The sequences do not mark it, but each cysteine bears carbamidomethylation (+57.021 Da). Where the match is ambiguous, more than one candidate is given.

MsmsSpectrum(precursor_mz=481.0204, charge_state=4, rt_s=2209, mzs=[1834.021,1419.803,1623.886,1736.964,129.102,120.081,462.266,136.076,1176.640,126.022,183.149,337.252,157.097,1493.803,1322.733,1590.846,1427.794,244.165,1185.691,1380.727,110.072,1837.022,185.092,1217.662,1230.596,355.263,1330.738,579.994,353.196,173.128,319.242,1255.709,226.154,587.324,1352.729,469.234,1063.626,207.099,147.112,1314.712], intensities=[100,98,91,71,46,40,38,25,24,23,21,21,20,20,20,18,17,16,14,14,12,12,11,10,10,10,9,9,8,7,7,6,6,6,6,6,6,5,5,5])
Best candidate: SPIGFPHKRPHFLYPK (99%)
Modified residues: none
Formula: C94H137N25O19
Monoisotopic mass: 1920.0523 Da
Mass error: +0.1 ppm
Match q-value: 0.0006
Protein match: Clusterin (Clu, Q06890)
Protein positions: 206-221
Precursor neutral mass: 1920.052 Da
Order not fixed by the main ion series: G4-F5, K8-Y14
Peak labels:
mz,ion
110.072,H immonium
120.081,F immonium
129.102,y1-H2O
136.076,Y immonium
147.112,y1
157.097,a2
185.092,b2
226.154,y2-H2O
244.165,y2
1185.691,y9
1322.733,y10
1419.803,y11
1623.886,y13
1736.964,y14
1834.021,y15

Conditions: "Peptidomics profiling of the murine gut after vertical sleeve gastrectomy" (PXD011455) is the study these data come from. organism=Mus musculus. Sample details: extract: 80% acetonitrile supernatant, HLB solid phase extraction, reduced and alkylated peptides. The peptides were analyzed without enzymatic digestion. The peptides were measured on Q Exactive.